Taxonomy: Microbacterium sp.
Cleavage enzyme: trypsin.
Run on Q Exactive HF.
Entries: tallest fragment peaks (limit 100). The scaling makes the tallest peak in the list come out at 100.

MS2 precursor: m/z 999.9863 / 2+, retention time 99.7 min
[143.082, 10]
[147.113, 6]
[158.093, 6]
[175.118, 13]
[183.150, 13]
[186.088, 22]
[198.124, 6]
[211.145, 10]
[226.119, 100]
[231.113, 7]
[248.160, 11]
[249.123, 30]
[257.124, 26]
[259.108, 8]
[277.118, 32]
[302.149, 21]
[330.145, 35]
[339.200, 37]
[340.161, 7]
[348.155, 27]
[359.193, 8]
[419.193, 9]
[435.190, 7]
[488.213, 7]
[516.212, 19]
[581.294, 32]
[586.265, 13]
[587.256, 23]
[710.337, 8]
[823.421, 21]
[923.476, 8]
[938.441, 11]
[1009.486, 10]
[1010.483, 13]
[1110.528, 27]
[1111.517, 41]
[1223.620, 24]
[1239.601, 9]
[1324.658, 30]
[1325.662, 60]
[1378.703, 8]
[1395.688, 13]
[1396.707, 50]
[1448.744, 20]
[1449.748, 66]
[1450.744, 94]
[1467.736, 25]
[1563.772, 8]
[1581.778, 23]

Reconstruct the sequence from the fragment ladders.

Precursor neutral mass is 1997.958 Da (m/z 999.9863, charge state 2+).

y series, C-terminal residue first, counted from water plus a proton (19.018):
y1 147.113: +128.095 = K
y2 248.160: +101.047 = T
y 581.294: +333.134 = a gap that may be F + W, or M(+15.99) + W (this step gives no order)
y 710.337: +129.043 = E
y 823.421: +113.084 = L/I
y 938.441: +115.020 = D
y 1009.486: +71.045 = A
y 1110.528: +101.042 = T
y 1223.620: +113.092 = L/I
y 1324.658: +101.038 = T
y 1395.688: +71.030 = A
Mass difference, last y ion to MH+: 603.28 = a gap of unknown composition

Beginning at a proton (1.007), read the b ions from the N-terminus:
b2 277.118: +276.111 = a gap that may be E + F (this step gives no order)
b3 348.155: +71.037 = A
b4 419.193: +71.038 = A

Across the two ladders, b 419.193 to the complement of y 1395.688: 185.09 = a gap that may be A + N, or G + Q (this step gives no order)

Putting the steps together: [gap 276.111]AA[gap 185.09]ATLTADLE[gap 333.134]TK. This is not a full sequence. Leu and Ile weigh the same, so both are written L.

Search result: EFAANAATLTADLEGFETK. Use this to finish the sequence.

276.111 = EF (calculated 276.111)
185.09 = NA (calculated 185.080)
333.134 = GFE (calculated 333.132)
Whole peptide: calculated 1997.958 Da, measured 1997.958.

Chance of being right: 99%
Peak assignments:
mz,ion
330.15,b3-H2O+
277.12,b2+
581.29,y5+
1324.66,y12+
249.12,a2+
348.16,b3+
1110.53,y10+
257.12,int(AAN)
1223.62,y11+
823.42,y7+
1448.74,y14-H2O+
516.21,b5-NH3+
586.27,b6-H2O+
1010.48,y9+ 13C
1395.69,y13+
938.44,y8+
248.16,y2+
1009.49,y9+
419.19,b4+
710.34,y6+
259.11,b2-H2O+
1563.77,y15-NH3+
359.19,y3-H2O+
435.19,int(GFET)
147.11,y1+